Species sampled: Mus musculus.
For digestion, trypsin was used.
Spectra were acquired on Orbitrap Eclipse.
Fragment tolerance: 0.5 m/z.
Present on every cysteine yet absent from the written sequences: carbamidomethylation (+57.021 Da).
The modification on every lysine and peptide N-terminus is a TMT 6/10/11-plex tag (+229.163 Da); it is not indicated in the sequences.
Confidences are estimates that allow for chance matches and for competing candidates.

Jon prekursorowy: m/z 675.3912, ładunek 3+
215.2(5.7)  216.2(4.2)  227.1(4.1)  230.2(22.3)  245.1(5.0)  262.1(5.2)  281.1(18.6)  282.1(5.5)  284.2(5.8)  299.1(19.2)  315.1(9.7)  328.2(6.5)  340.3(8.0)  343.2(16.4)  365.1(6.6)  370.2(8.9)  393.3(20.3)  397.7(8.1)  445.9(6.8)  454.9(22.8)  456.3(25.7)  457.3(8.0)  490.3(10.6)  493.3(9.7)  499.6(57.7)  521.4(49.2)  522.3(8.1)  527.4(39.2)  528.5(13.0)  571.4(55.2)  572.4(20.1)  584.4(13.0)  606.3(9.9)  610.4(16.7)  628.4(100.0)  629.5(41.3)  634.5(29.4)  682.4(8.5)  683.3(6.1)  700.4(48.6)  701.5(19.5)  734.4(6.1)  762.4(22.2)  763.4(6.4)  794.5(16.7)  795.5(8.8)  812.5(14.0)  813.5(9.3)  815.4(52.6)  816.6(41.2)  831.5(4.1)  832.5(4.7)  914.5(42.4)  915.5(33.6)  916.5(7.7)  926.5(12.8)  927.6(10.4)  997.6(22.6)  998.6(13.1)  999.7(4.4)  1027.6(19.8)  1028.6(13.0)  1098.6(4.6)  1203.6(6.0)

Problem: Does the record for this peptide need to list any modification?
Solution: Nope.

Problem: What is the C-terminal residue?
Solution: The residue is arginine (R).

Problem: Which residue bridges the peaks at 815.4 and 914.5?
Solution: That is a gap of 99.1, so it matches valine (V) (residue mass 99.1).

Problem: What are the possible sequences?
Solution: LIATPSNALVDEPVSIR
Confidence: 0.99

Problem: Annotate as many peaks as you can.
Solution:
mz,ion
343.2,b(1)
456.3,b(2)
490.3,b(8)-H2O++
499.6,b(8)++
527.4,b(3)
528.5,b(3) isotope
571.4,y(5)
572.4,y(5) isotope
610.4,b(4)-H2O
628.4,b(4)
629.5,b(4) isotope
682.4,y(6)-H2O
700.4,y(6)
701.5,y(6) isotope
794.5,b(6)-H2O
795.5,b(6)-H2O isotope
812.5,b(6)
813.5,b(6) isotope
815.4,y(7)
832.5,y(16)-H2O++
914.5,y(8)
926.5,b(7)
997.6,b(8)
998.6,b(8) isotope
1027.6,y(9)
1028.6,y(9) isotope
1098.6,y(10)

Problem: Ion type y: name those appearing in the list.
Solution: y5, y6, y7, y8, y9 and y10.